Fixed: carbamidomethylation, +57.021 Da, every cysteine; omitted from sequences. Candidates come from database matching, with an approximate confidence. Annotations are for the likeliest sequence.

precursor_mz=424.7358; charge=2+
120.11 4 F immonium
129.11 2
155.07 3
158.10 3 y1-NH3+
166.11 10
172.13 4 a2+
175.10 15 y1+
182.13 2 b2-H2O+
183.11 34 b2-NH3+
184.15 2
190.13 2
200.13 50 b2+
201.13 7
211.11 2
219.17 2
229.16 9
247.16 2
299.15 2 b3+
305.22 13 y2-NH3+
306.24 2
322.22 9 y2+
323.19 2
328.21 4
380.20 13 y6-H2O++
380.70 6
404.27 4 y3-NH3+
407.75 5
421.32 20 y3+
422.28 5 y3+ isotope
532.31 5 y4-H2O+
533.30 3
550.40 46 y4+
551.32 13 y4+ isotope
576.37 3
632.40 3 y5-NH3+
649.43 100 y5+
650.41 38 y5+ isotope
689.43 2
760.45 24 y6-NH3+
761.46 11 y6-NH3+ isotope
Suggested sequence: AQVEVFR [confident, 99%]
PTMs: none
Monoisotopic mass: 847.4552 Da
Intensity explained: 86%
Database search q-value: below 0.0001
Protein's organism: Nitrosopumilus maritimus
Measured neutral mass: 847.457 Da
Residues the ladder does not order: A1-Q2

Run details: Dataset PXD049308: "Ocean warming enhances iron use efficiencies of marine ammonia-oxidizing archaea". The biological source of the sample is Nitrosopumilus maritimus SCM1. Conditions of this sample: strain: SCM1; material: whole cells; medium: trace metal clean medium with 1 mM ammonia. The sample was digested using trypsin. Analysis was carried out on Orbitrap Fusion. Expect fragment mass errors of up to 0.5 m/z.